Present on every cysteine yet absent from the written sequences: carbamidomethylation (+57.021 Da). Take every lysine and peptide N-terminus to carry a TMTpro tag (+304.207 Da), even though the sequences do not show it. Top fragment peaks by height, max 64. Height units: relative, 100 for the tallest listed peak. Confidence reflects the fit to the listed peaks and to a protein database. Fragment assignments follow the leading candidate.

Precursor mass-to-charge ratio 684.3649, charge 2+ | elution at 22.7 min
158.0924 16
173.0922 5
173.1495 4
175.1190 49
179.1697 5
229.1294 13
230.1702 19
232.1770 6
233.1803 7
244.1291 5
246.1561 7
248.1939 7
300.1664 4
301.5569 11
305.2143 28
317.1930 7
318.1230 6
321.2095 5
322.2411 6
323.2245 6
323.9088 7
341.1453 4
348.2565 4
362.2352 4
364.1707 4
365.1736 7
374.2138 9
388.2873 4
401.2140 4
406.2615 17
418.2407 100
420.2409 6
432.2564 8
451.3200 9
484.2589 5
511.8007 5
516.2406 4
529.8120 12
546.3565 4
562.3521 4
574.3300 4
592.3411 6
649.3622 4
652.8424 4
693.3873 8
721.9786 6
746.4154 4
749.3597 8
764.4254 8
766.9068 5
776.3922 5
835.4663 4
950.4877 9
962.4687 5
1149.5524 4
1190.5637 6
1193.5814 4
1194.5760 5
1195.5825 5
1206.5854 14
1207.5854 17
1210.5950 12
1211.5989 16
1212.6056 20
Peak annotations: y1 (175.1190), y2 (246.1561), y3 (317.1930), y4 (418.2407), y8 (776.3922), y9 (962.4687), b1 (406.2615), b2 (592.3411), b3 (693.3873), b4 (764.4254), b5 (835.4663), b6 (950.4877), y1-NH3 (158.0924), y2-NH3 (229.1294), y3-NH3 (300.1664), y4-NH3 (401.2140), y5-NH3 (516.2406), b2-H2O (574.3300), b4-H2O (746.4154), int. TA (173.0922), int. TAA (244.1291), cleaved tag (305.2143)
Leading candidate: TWTAADTAAR
Confidence: 0.99
Competing matches: -
Mods: only the fixed ones | Formula: C53[13C]7H95N15[15N]2O19 | Calculated monoisotopic mass: 1366.7166 Da | Error: -1.0 ppm | Matched intensity: 50% | Bonds covered: 9 of 9 | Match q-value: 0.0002 | Order not fixed by the main ion series: none

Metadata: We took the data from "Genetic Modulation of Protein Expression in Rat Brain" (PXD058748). Organism of origin: Rattus norvegicus. Sample details: material: whole brain. The protease used was trypsin. Instrument and fragmentation method: Orbitrap Fusion, HCD.